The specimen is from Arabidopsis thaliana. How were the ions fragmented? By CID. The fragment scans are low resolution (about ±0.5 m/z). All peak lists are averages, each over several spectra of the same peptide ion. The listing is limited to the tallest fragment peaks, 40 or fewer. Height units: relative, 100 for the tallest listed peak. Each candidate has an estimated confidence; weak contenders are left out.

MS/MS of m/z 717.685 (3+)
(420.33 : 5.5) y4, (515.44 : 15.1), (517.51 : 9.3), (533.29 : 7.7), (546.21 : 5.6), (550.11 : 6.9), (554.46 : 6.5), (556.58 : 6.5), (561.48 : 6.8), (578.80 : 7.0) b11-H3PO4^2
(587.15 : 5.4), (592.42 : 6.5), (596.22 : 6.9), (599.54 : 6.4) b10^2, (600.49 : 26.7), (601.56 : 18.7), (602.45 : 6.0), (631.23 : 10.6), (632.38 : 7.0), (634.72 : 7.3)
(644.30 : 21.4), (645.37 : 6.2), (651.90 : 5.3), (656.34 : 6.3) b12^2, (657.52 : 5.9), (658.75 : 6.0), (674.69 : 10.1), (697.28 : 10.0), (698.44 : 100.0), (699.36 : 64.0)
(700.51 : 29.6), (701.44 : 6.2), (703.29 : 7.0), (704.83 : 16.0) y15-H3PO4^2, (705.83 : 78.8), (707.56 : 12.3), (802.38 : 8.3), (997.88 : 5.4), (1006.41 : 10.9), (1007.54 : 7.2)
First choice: (me2)-LFLFPSS(ph)PISGGFGSEGSTK(me2)
Estimated probability: 0.25
Close rivals: (me2)-LFLFPSSPIS(ph)GGFGSEGSTK(me2) 0.10; (me2)-LFLFPSSPISGGFGSEGS(ph)TK(me2) 0.05; (me2)-LFLFPS(ph)SPISGGFGSEGSTK(me2) 0.05
Too few site-determining ions to place the modification firmly.